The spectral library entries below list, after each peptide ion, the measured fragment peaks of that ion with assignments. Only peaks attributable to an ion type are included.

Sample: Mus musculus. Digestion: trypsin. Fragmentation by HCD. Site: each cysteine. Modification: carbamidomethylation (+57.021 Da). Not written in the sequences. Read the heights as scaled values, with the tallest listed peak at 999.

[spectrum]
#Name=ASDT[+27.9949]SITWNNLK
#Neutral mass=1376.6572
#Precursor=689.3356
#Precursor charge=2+
ProductMz	Relative intensity	label
1306.627	25	y11
1219.594	176	y10
1104.569	61	y9
1086.558	138	y9-H2O
975.525	273	y8
958.504	35	y8-NH3
888.493	314	y7
871.471	32	y7-NH3
775.409	999	y6
758.382	77	y6-NH3
757.401	40	y6-H2O
674.362	395	y5
657.335	56	y5-NH3
516.220	86	int(TWNN)
488.282	318	y4
472.168	46	b5-H2O
471.255	109	y4-NH3
415.173	44	int(WNN)
403.146	35	b4
402.177	32	int(TWN)
374.240	176	y3
357.213	70	y3-NH3
342.178	45	int(NNL)
332.109	70	int(SDT[+27.9949])
314.098	39	int(SDT[+27.9949]-H2O)
301.129	42	int(WN)
288.134	65	int(TW)
274.103	163	b3
260.197	85	y2
260.140	26	int(TW-CO)
256.092	285	b3-H2O
245.077	37	int(DT[+27.9949])
229.093	68	int(NN)
217.082	84	int(T[+27.9949]S)
203.066	132	int(SD)
201.123	29	int(SI)
199.071	94	int(T[+27.9949]S-H2O)
175.071	30	int(SD-CO)
173.128	84	int(SI-CO)
159.091	53	immonium W
159.076	338	b2
147.113	177	y1
141.066	135	b2-H2O
131.081	325	a2
130.086	129	y1-NH3
129.102	329	y1-H2O
Est. probability: 0.90